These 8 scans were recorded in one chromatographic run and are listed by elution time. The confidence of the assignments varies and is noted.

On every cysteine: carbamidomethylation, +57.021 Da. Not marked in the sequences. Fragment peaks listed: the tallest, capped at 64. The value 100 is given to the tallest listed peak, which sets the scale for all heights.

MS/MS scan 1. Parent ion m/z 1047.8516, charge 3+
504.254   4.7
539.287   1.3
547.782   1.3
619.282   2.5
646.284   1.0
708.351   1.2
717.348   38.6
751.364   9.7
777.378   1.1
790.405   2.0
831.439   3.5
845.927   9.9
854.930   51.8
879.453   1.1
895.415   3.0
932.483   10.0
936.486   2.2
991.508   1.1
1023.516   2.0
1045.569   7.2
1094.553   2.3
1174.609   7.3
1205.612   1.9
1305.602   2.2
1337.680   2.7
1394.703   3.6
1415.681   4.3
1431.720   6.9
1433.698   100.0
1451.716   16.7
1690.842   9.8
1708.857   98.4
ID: unassigned

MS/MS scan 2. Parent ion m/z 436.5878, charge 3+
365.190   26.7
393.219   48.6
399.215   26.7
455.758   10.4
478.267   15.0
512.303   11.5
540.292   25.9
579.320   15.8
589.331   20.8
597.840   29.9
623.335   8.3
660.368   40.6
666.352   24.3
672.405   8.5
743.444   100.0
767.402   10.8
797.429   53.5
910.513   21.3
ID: LGNILHATELAR
Confidence: confident
Elemental formula: C57H98N18O17; Calculated monoisotopic mass: 1306.7357 Da; Mass error: +4.5 ppm; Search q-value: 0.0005
Fragment matches: 589.331 = y5 | 660.368 = y6 +A | 797.429 = y7 +H | 399.215 = y7 2+ | 910.513 = y8 +L | 455.758 = y8 2+ | 512.303 = y9 2+ +I | 597.840 = y11 2+ +GN
Likely co-fragmented peptide: HAALFTSTIMSK [z=3] - 478.267 = y4 | 540.292 = b5 | 579.320 = y5 | 666.352 = y6 | 767.402 = y7

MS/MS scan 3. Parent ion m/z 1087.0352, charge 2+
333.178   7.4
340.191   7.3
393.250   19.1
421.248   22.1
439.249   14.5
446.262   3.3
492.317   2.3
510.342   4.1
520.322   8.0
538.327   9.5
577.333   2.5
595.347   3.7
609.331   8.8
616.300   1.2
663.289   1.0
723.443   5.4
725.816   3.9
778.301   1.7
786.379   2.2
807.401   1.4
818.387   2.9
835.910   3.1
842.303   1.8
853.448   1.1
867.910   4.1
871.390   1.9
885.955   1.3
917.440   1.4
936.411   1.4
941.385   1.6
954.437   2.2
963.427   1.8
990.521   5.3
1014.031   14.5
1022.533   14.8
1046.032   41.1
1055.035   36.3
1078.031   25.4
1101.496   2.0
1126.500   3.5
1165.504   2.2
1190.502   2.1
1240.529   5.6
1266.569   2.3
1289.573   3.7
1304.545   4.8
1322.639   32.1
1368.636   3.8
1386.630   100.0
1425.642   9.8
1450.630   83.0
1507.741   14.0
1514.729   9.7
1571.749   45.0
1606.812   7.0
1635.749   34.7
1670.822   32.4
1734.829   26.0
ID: EPLVVGKPSTFM[+15.9949]M[+15.9949]DYLADK
Confidence: confident
Elemental formula: C97H153N21O31S2; Calculated monoisotopic mass: 2172.0483 Da; Mass error: +3.5 ppm; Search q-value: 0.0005
Fragment matches: 333.178 = y3 +ADK | 446.262 = y4 +L | 609.331 = y5 +Y | 871.390 = y7 +M[+15.9949]D | 1165.504 = y9 +FM[+15.9949] | 1450.630 = y12 +PST | 725.816 = y12 2+ | 1635.749 = y14 +GK | 818.387 = y14 2+ | 1734.829 = y15 +V | 867.910 = y15 2+ | 917.440 = y16 2+ +V | 340.191 = b3 +EPL | 538.327 = b5 +VV | 595.347 = b6 +G | 723.443 = b7 +K | 1101.496 = y9-CH4SO | 1289.573 = y11-CH4SO | 1386.630 = y12-CH4SO | 1514.729 = y13-CH4SO | 1571.749 = y14-CH4SO | 786.379 = y14-CH4SO 2+ | 1670.822 = y15-CH4SO | 835.910 = y15-CH4SO 2+ | 421.248 = b4-H2O | 520.322 = b5-H2O | 577.333 = b6-H2O | 1055.035 = precursor-CH4SO 2+ | 1078.031 = precursor-H2O 2+

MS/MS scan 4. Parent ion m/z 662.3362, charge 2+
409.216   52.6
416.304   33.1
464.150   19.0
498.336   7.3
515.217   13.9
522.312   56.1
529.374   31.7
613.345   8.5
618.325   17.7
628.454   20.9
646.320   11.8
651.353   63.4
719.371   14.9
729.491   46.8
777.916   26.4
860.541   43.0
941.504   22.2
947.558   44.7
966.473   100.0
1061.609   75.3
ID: DM[+15.9949]NSMTVLVLGK
Confidence: fairly confident
Elemental formula: C55H98N14O19S2; Calculated monoisotopic mass: 1322.6574 Da; Mass error: +0.3 ppm; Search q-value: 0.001
Fragment matches: 529.374 = y5 | 628.454 = y6 +V | 729.491 = y7 +T | 860.541 = y8 +M | 947.558 = y9 +S | 1061.609 = y10 +N | 464.150 = b4 | 522.312 = y10-H2O 2+

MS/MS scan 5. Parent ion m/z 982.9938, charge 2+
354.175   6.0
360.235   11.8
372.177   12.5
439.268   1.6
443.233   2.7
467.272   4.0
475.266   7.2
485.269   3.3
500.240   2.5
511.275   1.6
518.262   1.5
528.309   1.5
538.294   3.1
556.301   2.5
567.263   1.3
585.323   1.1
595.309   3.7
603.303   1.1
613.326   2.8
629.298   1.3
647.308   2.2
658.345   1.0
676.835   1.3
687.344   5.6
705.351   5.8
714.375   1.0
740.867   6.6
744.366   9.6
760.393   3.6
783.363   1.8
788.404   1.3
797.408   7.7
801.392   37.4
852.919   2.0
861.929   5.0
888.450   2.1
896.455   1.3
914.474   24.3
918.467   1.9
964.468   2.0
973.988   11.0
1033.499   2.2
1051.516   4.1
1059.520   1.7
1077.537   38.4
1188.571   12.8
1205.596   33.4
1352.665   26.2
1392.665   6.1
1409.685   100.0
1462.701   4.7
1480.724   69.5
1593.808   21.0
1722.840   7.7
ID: ELELAGFQYLGGPDDGKR
Confidence: confident
Elemental formula: C87H133N23O29; Calculated monoisotopic mass: 1963.9640 Da; Mass error: +4.6 ppm; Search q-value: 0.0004
Fragment matches: 360.235 = y3 +GKR | 475.266 = y4 +D | 687.344 = y6 +PD | 744.366 = y7 +G | 801.392 = y8 +G | 914.474 = y9 +L | 1077.537 = y10 +Y | 1205.596 = y11 +Q | 603.303 = y11 2+ | 1352.665 = y12 +F | 676.835 = y12 2+ | 1409.685 = y13 +G | 705.351 = y13 2+ | 1480.724 = y14 +A | 740.867 = y14 2+ | 1593.808 = y15 +L | 797.408 = y15 2+ | 1722.840 = y16 +E | 861.929 = y16 2+ | 918.467 = y17 2+ +L | 372.177 = b3 +ELE | 556.301 = b5 +LA | 613.326 = b6 +G | 760.393 = b7 +F | 888.450 = b8 +Q | 1051.516 = b9 +Y | 896.455 = y9-H2O | 1059.520 = y10-H2O | 1188.571 = y11-NH3 | 1392.665 = y13-NH3 | 1462.701 = y14-H2O | 788.404 = y15-H2O 2+ | 852.919 = y16-H2O 2+ | 538.294 = b5-H2O | 595.309 = b6-H2O | 1033.499 = b9-H2O | 528.309 = a5 | 585.323 = a6 | 973.988 = precursor-H2O 2+

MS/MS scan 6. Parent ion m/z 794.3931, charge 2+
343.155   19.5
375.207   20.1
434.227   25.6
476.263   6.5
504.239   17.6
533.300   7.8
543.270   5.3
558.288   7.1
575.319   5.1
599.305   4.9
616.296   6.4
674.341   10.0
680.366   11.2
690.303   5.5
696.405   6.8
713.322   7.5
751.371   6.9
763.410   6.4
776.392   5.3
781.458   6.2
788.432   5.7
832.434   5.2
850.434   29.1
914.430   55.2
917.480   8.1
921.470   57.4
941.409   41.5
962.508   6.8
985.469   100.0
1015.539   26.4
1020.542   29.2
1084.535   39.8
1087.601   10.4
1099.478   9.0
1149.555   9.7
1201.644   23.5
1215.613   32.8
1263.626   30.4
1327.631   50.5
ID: FLNEVASM[+15.9949]FVEASK
Confidence: confident
Elemental formula: C71H110N16O23S; Calculated monoisotopic mass: 1586.7650 Da; Mass error: +4.2 ppm; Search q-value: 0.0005
Fragment matches: 434.227 = y4 | 533.300 = y5 +V | 680.366 = y6 +F | 914.430 = y8 +SM[+15.9949] | 985.469 = y9 +A | 1084.535 = y10 +V | 1327.631 = y12 +NE | 375.207 = b3 +FLN | 504.239 = b4 +E | 674.341 = b6 +VA | 850.434 = y8-CH4SO | 921.470 = y9-CH4SO | 1020.542 = y10-CH4SO | 1263.626 = y12-CH4SO

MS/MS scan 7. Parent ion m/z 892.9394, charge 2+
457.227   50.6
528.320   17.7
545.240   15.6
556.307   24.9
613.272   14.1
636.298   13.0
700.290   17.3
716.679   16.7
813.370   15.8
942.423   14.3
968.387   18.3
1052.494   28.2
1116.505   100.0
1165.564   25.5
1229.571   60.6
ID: DLIDVLSSELSGDFM[+15.9949]K
Confidence: fairly confident
Elemental formula: C77H125N17O29S; Calculated monoisotopic mass: 1783.8550 Da; Mass error: +5.2 ppm; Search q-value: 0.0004
Fragment matches: 613.272 = y5 | 700.290 = y6 +S | 813.370 = y7 +L | 942.423 = y8 +E | 1116.505 = y10 +SS | 1229.571 = y11 +L | 457.227 = b4 | 556.307 = b5 +V | 636.298 = y6-CH4SO | 1052.494 = y10-CH4SO

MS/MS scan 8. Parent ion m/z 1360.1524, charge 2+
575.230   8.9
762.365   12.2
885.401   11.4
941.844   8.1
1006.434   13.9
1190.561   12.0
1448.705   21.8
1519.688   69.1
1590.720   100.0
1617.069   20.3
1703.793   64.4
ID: ATDTGEIGSALLAAEEAIEDVEETER
Confidence: fairly confident
Elemental formula: C112H183N29O49; Calculated monoisotopic mass: 2718.2719 Da; Mass error: +6.7 ppm; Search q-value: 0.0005
Fragment matches: 762.365 = y6 | 1006.434 = y8 +ED | 1190.561 = y10 +AI | 1519.688 = y13 +AEE | 1590.720 = y14 +A | 1703.793 = y15 +L | 575.230 = b6 | 885.401 = b10-H2O

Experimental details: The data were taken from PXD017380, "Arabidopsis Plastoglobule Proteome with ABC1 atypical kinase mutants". The sample was sourced from Arabidopsis thaliana. Recorded for this sample: strain: Col-0; time: 2.5 weeks growth; medium: soil, 16 hour photoperiod. Digestion: trypsin. Spectrometer: Q Exactive.